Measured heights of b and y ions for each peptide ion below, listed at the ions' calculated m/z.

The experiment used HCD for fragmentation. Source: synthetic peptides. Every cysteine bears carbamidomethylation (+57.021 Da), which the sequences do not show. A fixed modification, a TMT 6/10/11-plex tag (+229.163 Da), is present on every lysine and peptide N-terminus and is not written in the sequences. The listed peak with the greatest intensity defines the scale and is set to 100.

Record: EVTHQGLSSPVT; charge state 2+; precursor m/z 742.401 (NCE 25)
```
219.134 [1] <y2>
316.187 [43] <y3>
359.213 [1] <b1>
403.219 [13] <y4>
441.238 [11] <b6++>
458.281 [2] <b2>
490.251 [3] <y5>
497.780 [29] <b7++>
541.296 [24] <b8++>
559.329 [4] <b3>
584.812 [40] <b9++>
633.338 [7] <b10++>
660.356 [5] <y7>
682.872 [100] <b11++>
696.388 [14] <b4>
788.415 [4] <y8>
824.446 [9] <b5>
881.468 [4] <b6>
925.474 [1] <y9>
994.552 [9] <b7>
1081.584 [7] <b8>
1168.616 [17] <b9>
```

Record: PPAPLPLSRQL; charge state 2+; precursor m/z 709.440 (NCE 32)
```
260.160 [8] <y2>
327.223 [13] <b1>
416.262 [3] <y3>
424.276 [3] <b2>
495.313 [59] <b3>
503.294 [4] <y4>
579.863 [100] <b9++>
643.893 [32] <b10++>
705.450 [80] <b5>
713.430 [27] <y6>
915.586 [20] <b7>
923.567 [34] <y8>
994.604 [6] <y9>
1002.619 [7] <b8>
1091.657 [61] <y10>
```

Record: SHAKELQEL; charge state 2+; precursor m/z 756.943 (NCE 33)
```
132.102 [2] <y1>
317.202 [18] <b1>
389.203 [3] <y3>
441.782 [18] <b4++>
454.261 [16] <b2>
506.303 [49] <b5++>
525.298 [8] <b3>
562.845 [49] <b6++>
598.845 [8] <y8++>
626.874 [78] <b7++>
691.396 [100] <b8++>
988.588 [11] <y6>
1011.599 [3] <b5>
1059.625 [11] <y7>
1124.683 [5] <b6>
1196.684 [11] <y8>
```

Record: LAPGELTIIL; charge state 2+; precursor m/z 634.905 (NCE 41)
```
245.186 [10] <y2>
343.254 [18] <b1>
414.291 [65] <b2>
511.344 [1] <b3>
568.366 [21] <b4>
697.408 [100] <b5>
810.492 [28] <b6>
911.540 [29] <b7>
1024.624 [2] <b8>
```

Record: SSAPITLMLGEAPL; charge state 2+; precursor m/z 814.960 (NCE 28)
```
229.155 [100] <y2>
300.192 [9] <y3>
685.408 [12] <b5>
786.456 [8] <b6>
899.540 [11] <b7>
1030.580 [23] <b8>
1329.729 [17] <b11>
1400.766 [51] <b12>
```

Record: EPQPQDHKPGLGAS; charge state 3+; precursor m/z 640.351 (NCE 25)
```
359.213 [7] <b1>
429.766 [1] <y7++>
498.295 [11] <y8++>
501.267 [50] <y6>
531.264 [8] <b7++>
555.809 [3] <y9++>
584.324 [12] <b3>
668.365 [7] <y11++>
709.893 [100] <b8++>
780.920 [7] <y13++>
809.435 [2] <b5>
858.525 [7] <y7>
924.462 [9] <b6>
995.584 [2] <y8>
1061.521 [2] <b7>
1110.610 [3] <y9>
```

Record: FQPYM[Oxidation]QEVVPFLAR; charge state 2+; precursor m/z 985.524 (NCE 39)
```
175.119 [33] <y1>
246.156 [6] <y2>
359.240 [4] <y3>
377.239 [95] <b1>
401.253 [1] <y7++>
505.297 [100] <b2>
506.309 [26] <y4>
602.350 [5] <b3>
603.361 [33] <y5>
702.430 [10] <y6>
765.413 [15] <b4>
801.498 [16] <y7>
912.449 [3] <b5>
930.541 [6] <y8>
1058.599 [9] <y9>
1169.550 [2] <b7>
1205.635 [7] <y10>
1268.618 [2] <b8>
1368.698 [2] <y11>
```